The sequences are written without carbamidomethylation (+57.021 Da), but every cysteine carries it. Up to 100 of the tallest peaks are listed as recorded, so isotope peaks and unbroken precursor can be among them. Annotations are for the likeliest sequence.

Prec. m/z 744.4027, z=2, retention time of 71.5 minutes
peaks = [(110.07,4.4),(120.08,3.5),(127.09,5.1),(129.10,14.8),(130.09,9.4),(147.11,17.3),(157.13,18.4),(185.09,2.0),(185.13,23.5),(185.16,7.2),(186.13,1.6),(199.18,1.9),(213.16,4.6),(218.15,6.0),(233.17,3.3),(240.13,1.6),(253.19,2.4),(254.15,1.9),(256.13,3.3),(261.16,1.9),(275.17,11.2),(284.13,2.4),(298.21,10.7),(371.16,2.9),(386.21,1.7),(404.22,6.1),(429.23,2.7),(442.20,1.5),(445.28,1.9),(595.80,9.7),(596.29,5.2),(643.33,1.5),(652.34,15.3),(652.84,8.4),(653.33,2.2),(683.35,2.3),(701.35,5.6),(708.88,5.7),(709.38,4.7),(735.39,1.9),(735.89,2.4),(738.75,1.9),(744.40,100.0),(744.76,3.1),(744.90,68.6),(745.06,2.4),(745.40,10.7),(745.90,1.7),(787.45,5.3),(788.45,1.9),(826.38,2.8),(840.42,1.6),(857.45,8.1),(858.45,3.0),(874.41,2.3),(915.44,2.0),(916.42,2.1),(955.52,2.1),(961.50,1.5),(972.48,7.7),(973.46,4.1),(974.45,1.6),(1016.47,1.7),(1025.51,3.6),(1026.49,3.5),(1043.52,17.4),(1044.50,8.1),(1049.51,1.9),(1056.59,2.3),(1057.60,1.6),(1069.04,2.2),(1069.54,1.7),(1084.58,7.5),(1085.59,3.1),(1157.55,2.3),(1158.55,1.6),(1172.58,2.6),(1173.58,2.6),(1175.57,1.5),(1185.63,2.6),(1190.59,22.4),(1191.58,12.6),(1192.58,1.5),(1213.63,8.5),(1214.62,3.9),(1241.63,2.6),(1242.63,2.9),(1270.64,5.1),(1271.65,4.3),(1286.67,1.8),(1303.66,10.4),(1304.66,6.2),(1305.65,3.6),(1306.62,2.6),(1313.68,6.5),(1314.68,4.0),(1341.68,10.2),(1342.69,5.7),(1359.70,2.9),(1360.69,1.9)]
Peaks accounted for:
mz,ion
120.08,imm F
129.10,y1-18
130.09,y1-17
147.11,y1
157.13,a2
185.13,b2
186.13,b2 iso1
218.15,y2
233.17,internal-LF-28
261.16,internal-LF
275.17,y3
298.21,b3
386.21,y4-18
404.22,y4
429.23,y8^2
445.28,b4
595.80,y11^2
596.29,y11^2 iso1
643.33,y12-18^2
652.34,y12^2
652.84,y12^2 iso1
701.35,y7
708.88,y13^2
709.38,y13^2 iso1
735.39,parent-18^2
735.89,parent-17^2
744.40,parent^2
744.90,parent^2 iso1
745.40,parent^2 iso2
745.90,parent^2 iso3
787.45,b7
840.42,y8-17
857.45,y8
858.45,y8 iso1
972.48,y9
1025.51,y10-18
1026.49,y10-17
1043.52,y10
1056.59,a10
1057.60,a10 iso1
1084.58,b10
1085.59,b10 iso1
1172.58,y11-18
1173.58,y11-18 iso1
1185.63,a11
1190.59,y11
1191.58,y11 iso1
1213.63,b11
1214.62,b11 iso1
1270.64,b12
1271.65,b12 iso1
1303.66,y12
1304.66,y12 iso1
1341.68,b13
1342.69,b13 iso1
Possible identities:
1) ALLFADRPAEEGAK: confident
Mods: none
Calculated mass: 1486.7780 Da
Intensity explained: 81%
Measured neutral mass: 1486.791 Da
Cleavage: one end was not made by the enzyme
Order not shown by the fragments: P8-E10

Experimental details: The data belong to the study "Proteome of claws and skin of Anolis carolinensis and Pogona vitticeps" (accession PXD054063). The study covers Anolis carolinensis and Pogona vitticeps. Recorded for this sample: material: back skin. Protein cleavage by trypsin. The fragmentation method was HCD, and the measurements were made on Orbitrap Exploris 480.